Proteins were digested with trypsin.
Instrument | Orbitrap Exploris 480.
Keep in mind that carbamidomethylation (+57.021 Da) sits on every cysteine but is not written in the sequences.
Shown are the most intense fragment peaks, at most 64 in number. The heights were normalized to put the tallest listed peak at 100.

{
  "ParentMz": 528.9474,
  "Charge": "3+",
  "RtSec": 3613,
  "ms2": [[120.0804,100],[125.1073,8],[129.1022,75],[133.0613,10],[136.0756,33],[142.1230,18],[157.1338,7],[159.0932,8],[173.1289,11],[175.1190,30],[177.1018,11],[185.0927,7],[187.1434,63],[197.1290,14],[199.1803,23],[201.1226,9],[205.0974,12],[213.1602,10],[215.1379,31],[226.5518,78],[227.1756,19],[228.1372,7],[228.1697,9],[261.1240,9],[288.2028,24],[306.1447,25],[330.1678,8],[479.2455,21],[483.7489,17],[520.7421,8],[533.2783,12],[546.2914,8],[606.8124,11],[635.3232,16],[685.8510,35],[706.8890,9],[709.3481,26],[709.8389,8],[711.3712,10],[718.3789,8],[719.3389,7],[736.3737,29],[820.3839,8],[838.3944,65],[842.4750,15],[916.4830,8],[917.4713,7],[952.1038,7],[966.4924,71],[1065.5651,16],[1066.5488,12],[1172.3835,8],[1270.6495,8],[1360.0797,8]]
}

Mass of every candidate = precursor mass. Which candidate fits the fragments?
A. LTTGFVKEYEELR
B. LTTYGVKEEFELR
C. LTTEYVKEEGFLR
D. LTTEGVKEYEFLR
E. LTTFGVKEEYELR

LTTGFVKEYEELR, listed as A. Matched b and y fragment ions: 14 for A, 7 for B, 6 for C, 6 for D and 12 for E.

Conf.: 99%
Marked peaks: 120.0804 (Imm-F), 136.0756 (Imm-Y), 175.1190 (y1), 177.1018 (int. GF-CO), 187.1434 (a2), 197.1290 (b2-H2O), 205.0974 (int. GF), 215.1379 (b2), 228.1697 (int. VK), 288.2028 (y2), 306.1447 (int. TGF), 483.7489 (y7 2+), 533.2783 (y8 2+), 546.2914 (y4), 606.8124 (y9 2+), 635.3232 (y10 2+), 685.8510 (y11 2+), 709.3481 (y5), 736.3737 (y12 2+), 820.3839 (y6-H2O), 838.3944 (y6), 966.4924 (y7), 1065.5651 (y8)